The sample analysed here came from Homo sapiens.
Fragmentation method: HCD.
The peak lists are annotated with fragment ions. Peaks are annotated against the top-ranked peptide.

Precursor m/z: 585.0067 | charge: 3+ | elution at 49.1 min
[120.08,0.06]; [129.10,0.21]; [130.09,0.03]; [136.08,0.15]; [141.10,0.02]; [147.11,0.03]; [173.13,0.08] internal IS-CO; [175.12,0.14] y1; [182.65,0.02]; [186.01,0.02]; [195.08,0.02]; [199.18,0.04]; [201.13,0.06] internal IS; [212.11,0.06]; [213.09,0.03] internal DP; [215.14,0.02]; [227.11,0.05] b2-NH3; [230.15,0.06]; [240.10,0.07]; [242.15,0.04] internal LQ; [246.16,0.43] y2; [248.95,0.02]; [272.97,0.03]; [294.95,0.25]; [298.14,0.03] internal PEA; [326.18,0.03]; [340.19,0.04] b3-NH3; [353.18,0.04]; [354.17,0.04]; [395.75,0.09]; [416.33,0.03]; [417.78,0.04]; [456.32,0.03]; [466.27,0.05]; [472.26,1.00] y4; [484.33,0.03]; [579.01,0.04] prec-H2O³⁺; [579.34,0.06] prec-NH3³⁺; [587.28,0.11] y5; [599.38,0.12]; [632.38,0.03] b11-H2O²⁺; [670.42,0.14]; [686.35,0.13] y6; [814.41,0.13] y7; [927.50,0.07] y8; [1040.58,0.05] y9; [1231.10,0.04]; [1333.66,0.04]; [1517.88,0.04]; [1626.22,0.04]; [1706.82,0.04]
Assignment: KDLISRLLQVDPEAR
Assignment confidence: 99%
Close rivals: none
Formula: C76H133N23O24 | Precursor mass error: +5.1 ppm | Explained intensity: 56% | Bonds covered: 8 of 14 | Species: Homo sapiens | Measured neutral mass: 1751.998 Da | Order not shown by the fragments: K1-R6, P12-E13